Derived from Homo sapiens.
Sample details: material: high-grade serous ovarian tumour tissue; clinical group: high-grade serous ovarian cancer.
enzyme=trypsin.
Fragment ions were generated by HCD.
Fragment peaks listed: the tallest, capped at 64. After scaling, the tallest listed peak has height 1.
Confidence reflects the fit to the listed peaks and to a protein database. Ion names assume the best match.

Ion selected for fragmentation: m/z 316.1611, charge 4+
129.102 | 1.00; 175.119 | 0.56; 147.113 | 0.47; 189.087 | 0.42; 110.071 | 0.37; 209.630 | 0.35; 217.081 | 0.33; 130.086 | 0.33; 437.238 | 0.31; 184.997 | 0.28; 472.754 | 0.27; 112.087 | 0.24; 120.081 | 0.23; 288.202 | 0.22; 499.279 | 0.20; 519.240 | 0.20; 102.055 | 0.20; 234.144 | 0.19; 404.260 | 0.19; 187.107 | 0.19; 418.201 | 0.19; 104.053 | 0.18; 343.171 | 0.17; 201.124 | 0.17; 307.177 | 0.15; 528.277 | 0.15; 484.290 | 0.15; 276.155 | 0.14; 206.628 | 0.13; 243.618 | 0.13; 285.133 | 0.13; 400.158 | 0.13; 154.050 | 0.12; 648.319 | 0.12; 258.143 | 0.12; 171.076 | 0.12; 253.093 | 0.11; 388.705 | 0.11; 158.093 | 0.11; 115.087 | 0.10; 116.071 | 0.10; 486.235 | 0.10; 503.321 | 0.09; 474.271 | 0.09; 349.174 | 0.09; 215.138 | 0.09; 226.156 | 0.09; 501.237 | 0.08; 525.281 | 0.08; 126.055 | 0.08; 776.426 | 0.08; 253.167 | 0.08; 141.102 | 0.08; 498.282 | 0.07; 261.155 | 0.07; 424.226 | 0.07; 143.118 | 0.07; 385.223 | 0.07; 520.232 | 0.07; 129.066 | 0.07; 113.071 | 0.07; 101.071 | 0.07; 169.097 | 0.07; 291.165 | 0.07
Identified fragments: 102.06 [E immonium]; 129.10 [y1-H2O]; 130.09 [y1-NH3]; 147.11 [y1]; 171.08 [b2-H2O]; 189.09 [b2]; 258.14 [y2-H2O]; 276.16 [y2]; 388.71 [y6++]; 437.24 [y7++]; 472.75 [y8++]; 520.23 [y4]; 528.28 [y9-H2O++]; 648.32 [y5]; 776.43 [y6]
Leading candidate: TSEAPKKDEEK
Match probability: 99%
Modifications: none | Formula: C52H88N14O22 | Precursor error: -3.5 ppm | Intensity explained: 35% | Protein: SWI/SNF complex subunit SMARCC2 (SMARCC2, Q8TAQ2) | Position in protein: 790-800 | Species: Homo sapiens | Neutral mass: 1260.615 Da